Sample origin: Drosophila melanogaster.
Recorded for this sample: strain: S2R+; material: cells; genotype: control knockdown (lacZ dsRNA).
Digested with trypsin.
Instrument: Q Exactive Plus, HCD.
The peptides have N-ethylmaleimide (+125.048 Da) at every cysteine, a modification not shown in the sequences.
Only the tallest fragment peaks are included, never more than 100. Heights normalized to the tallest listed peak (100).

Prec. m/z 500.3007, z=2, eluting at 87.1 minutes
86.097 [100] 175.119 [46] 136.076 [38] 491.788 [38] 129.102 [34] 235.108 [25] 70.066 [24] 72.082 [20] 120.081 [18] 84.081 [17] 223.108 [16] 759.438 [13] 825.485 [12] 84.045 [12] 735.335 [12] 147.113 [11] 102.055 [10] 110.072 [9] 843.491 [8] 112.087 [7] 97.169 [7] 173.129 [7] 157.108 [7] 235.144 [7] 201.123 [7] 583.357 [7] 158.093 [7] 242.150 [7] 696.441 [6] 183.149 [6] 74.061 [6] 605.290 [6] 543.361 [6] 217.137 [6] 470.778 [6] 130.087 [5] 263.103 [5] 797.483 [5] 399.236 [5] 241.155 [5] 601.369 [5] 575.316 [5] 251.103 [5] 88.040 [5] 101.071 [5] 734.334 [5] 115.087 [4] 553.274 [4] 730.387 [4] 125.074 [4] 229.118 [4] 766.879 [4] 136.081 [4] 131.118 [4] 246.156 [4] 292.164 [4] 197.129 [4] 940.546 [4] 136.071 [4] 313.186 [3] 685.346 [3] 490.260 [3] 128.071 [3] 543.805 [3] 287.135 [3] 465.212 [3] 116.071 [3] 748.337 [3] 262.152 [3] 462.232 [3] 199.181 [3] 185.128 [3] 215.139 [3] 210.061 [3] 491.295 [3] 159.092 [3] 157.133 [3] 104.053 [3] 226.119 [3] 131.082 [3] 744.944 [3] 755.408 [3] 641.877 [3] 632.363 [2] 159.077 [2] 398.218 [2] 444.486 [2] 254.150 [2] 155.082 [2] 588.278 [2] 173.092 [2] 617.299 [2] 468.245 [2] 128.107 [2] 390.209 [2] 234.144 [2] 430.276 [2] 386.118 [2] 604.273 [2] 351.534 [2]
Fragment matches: y1+ 175.12, y5+ 601.37, y7+ 843.49, b3+ 399.24, b5+ 583.36, b6+ 696.44, b7+ 825.49, y1-H2O+ 157.11, y1-NH3+ 158.09, y2-NH3+ 287.14, prec-H2O++ 491.30, prec-NH3++ 491.79, imm(E-H2O) 84.05, imm(L/I) 86.10, imm(E) 102.06, imm(R-NH3) 112.09
Potential peptides:
  RLEALLER 95%
Chemical formula: C43H78N14O13 | Monoisotopic mass: 998.5873 Da | Precursor mass error: -0.4 ppm | Matched intensity: 35% | Bond coverage: 5 of 7 | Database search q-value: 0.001 | Protein's organism: Drosophila melanogaster | Order taken from the database: L2-E3, A4-L5